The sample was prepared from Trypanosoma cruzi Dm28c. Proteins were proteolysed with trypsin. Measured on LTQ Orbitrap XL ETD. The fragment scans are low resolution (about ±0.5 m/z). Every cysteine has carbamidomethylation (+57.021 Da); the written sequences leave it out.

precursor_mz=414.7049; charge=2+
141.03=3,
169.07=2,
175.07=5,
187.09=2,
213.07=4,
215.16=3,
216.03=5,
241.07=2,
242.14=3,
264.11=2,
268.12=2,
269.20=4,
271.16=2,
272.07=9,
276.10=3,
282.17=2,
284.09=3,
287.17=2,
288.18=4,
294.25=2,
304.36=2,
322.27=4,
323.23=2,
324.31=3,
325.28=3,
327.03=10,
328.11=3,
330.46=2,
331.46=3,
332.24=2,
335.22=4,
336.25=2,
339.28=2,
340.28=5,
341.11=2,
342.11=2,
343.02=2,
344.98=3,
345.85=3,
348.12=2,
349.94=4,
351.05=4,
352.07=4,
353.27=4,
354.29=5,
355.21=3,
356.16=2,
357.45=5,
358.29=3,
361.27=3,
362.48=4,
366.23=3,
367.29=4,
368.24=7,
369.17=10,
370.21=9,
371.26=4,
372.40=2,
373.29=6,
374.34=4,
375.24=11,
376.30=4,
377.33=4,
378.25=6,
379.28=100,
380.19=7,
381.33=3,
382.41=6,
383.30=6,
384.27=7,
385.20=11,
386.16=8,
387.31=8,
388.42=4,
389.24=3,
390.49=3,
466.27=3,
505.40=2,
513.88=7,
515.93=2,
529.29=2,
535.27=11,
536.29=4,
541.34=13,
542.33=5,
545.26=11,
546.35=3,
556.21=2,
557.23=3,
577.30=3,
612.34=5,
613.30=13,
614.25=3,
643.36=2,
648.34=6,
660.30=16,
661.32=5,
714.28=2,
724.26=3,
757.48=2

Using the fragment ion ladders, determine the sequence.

The precursor ion at m/z 414.7049 carries charge 2+, so its neutral mass is 827.395 Da.

y series | from C-terminus | start H2O + H+ (19.018):
y1 175.07: +156.05 = R
y2 272.07: +97.00 = P
y3 385.20: +113.13 = L/I
y4 545.26: +160.06 = C(+57.02)
y5 660.30: +115.04 = D
Subtract the last y ion from the whole peptide (MH+): 168.10 = a gap consistent with A + P

b fragments, read from the N-terminus, starting with one proton (1.007):
b2 169.07: +168.06 = a gap consistent with A + P
b3 284.09: +115.02 = D
b5 557.23: +273.14 = a gap consistent with C(+57.02) + L/I, or S + W
Going from the last b ion to the whole peptide (MH+ minus water): 253.16 = a gap consistent with P + R

Partial sequence: (168.06 Da)DCLPR. Mass does not tell L from I, so L stands for either.

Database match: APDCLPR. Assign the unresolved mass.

AP accounts for the 168.06 gap (calc. 168.090).
Total: 827.396 Da calculated, 827.395 Da from the precursor.

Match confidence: 99%
Assignments: y1 +R 175.07; y2 +P 272.07; y3 +L 385.20; y4 +C 545.26; y5 +D 660.30; y6++ +P 379.28; b2 +AP 169.07; b3 +D 284.09; b5 +CL 557.23; a2 141.03; y4 isotope 546.35; y5 isotope 661.32